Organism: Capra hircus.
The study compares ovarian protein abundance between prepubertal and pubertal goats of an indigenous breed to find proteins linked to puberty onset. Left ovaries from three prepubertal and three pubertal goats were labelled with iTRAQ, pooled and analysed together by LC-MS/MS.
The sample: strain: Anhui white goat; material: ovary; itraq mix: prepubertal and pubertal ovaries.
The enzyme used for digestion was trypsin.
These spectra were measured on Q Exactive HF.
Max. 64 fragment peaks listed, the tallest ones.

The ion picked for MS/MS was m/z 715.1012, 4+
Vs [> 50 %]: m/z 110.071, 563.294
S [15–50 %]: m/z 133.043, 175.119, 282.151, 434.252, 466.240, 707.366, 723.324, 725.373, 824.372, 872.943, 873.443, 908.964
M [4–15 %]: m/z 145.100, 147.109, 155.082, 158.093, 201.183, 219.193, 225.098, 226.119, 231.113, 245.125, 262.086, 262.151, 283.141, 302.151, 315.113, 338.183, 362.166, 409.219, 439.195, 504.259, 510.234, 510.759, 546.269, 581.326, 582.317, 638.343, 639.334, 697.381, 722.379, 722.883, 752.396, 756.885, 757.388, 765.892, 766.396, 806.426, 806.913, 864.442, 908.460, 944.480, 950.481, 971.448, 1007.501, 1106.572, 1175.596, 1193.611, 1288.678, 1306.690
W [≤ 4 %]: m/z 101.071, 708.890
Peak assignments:
y1+ +R 175.119
y2+ +S 262.151
y3+ +F 409.219
y4+ +G 466.240
y5+ +P 563.294
y5++ 282.151
y6+ +C(+57.02) 723.324
y6++ 362.166
y7+ +T 824.372
y8+ +F 971.448
b1+ +(+304.21)-E 434.252
b2+ +F 581.326
b3+ +G 638.343
b4+ +S 725.373
b6+ +PQ 950.481
b7+ +G 1007.501
b8+ +V 1106.572
b9+ +S 1193.611
b10+ +L 1306.690
b11++ +H 722.379
b12++ +S 765.892
b14++ +VD 872.943
b15++ +A 908.460
y1-NH3+ 158.093
y2-NH3+ 245.125
y5-NH3+ 546.269
b4-H2O+ 707.366
b9-H2O+ 1175.596
b10-H2O+ 1288.678
b12-H2O++ 756.885
b12-NH3++ 757.388
b13-H2O++ 806.426
b13-NH3++ 806.913
b14-NH3++ 864.442
a4+ 697.381
internal-PG 155.082
internal-HS 225.098
internal-PQ 226.119
internal-TC(+57.02) 262.086
internal-PQG 283.141
internal-PGF 302.151
internal-C(+57.02)PG 315.113
internal-SLH 338.183
internal-HSVD 439.195
Imm-Q 101.071
Imm-H 110.071
Imm-C(cam) 133.043
b11++ iso1 722.883
b12++ iso1 766.396
b14++ iso1 873.443
b15++ iso1 908.964
Proposed peptides:
1. (+304.21)-EFGSPQGVSLHSVDAAFTC(+57.02)PGFSR	0.99
Formula: C119[13C]7H189N34[15N]O39S | Intensity explained: 91% | Cleavages seen: 21 of 23 | Neutral mass: 2856.376 Da | Order taken from the database: P5-Q6, V13-D14